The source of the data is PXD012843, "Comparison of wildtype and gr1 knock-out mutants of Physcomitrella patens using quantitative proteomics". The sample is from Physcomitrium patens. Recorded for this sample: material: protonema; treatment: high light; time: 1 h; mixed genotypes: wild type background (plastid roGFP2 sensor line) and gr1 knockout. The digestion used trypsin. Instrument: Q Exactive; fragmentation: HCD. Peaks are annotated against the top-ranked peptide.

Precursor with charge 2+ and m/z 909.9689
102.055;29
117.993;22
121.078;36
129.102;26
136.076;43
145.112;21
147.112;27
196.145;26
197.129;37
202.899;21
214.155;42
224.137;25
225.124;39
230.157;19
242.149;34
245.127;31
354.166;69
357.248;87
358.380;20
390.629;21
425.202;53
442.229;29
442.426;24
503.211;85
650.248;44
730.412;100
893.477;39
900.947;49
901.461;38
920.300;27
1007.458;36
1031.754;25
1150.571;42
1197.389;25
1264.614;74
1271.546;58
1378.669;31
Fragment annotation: y(1) = 147.112, y(3) = 357.248, y(6) = 730.412, y(7) = 893.477, y(9) = 1150.571, y(10) = 1264.614, b(2) = 242.149, b(4) = 442.229, y(1)-H2O = 129.102, b(2)-H2O = 224.137, b(2)-NH3 = 225.124, b(3)-NH3 = 354.166, b(4)-NH3 = 425.202, a(2) = 214.155, parent-H2O++ = 900.947, parent-NH3++ = 901.461, PF internal = 245.127, immonium E = 102.055, immonium Y = 136.076
Putative peptide: QLEAINEQYPFEPLK
Posterior probability: 0.99
Could also be: none
Modified residues: none; Theoretical neutral mass: 1817.9200 Da; Cleavages seen: 8 of 14; Residues whose order the peaks leave open: Q1-L2, E3-A4, E7-Q8, P10-E12, P13-L14